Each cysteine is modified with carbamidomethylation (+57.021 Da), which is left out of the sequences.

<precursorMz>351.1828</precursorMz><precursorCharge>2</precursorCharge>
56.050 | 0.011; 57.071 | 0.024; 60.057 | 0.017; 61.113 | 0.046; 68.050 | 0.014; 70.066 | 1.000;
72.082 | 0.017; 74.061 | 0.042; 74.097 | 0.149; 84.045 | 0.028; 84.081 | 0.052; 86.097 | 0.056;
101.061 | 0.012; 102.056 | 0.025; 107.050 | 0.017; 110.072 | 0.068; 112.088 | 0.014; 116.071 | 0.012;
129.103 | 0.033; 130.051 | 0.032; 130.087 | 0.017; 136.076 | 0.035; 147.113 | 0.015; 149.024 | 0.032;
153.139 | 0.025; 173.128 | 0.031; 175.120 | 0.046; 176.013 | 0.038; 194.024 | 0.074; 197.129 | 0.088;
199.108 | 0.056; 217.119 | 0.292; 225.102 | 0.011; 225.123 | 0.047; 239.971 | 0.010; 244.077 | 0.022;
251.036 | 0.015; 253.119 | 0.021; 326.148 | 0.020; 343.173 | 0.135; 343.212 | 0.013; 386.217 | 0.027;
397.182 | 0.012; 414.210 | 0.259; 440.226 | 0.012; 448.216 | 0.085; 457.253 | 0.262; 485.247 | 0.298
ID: RADAAPT
Confidence in the match: fair
Close rivals: none
Annotated peaks: 70.066 (imm P), 74.061 (imm T), 102.056 (y1-H2O), 112.088 (imm R-NH3), 199.108 (y2-H2O), 217.119 (y2), 326.148 (b3-NH3), 343.173 (b3), 386.217 (a4), 397.182 (b4-NH3), 414.210 (b4), 457.253 (a5), 485.247 (b5)

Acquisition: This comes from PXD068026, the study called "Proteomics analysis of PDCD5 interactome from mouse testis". The sample comes from Mus musculus. The study identifies proteins that interact with PDCD5 in mouse testis. PDCD5 was immunoprecipitated from wild type mouse testis and the co-purified proteins were identified by LC-MS/MS. Experimental condition: material: testis; genotype: wild type; extract: PDCD5 immunoprecipitate. Proteins were cut into peptides with trypsin. Note that the instrument was Q Exactive Plus. These are deconvoluted peaks, so an ion of higher charge, the precursor included, can appear at its 1+ m/z.